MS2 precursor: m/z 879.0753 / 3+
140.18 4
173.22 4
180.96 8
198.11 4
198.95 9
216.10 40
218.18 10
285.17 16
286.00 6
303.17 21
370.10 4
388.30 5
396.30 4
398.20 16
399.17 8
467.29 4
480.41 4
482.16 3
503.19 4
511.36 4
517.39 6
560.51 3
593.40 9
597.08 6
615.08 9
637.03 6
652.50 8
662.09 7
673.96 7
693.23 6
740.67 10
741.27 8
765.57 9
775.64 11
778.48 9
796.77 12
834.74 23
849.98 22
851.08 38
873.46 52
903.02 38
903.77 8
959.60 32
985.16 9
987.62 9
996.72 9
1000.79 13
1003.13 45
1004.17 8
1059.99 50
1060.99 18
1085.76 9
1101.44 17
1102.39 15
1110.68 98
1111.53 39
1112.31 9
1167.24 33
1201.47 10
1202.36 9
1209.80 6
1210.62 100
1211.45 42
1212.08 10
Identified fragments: 218.18 (y2) | 467.29 (y9 2+) | 765.57 (y14 2+) | 903.02 (y17 2+) | 959.60 (y18 2+) | 1003.13 (y19 2+) | 1059.99 (y20 2+) | 1110.68 (y21 2+) | 1167.24 (y22 2+) | 778.48 (y22 3+) | 1210.62 (y23 2+) | 216.10 (b2) | 303.17 (b3) | 517.39 (b5) | 662.09 (b13 2+) | 1209.80 (b23 2+) | 198.11 (b2-H2O) | 198.95 (b2-NH3) | 285.17 (b3-H2O) | 398.20 (b4-H2O) | 873.46 (precursor-H2O 3+)
Top hit: SQSLTNSLSTSDTSHRGTPSEDEAK
Conf.: probable
Competing matches: none found
Modifications: none
Chemical formula: C104H171N33O47
Monoisotopic mass: 2634.2005 Da
Matched intensity: 56%
Bonds covered: 11 of 24
Protein match: Synapsin-3 (Syn3, Q8JZP2)
Residues: 538-562
Protein's organism: Mus musculus
Order not fixed by the main ion series: S1-Q2, S9-S11, D12-T13, S14-R16, G17-E23, A24-K25

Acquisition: The sample under study is from Mus musculus. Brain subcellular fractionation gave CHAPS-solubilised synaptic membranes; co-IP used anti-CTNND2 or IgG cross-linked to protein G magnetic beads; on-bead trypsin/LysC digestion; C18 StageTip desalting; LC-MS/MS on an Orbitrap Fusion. The sample: strain: Swiss; material: brain synaptic membrane fraction; time: postnatal day 15. Protease: trypsin. Mass spectrometer Orbitrap Fusion, fragmentation HCD. Fragment m/z values are accurate only to about 0.5.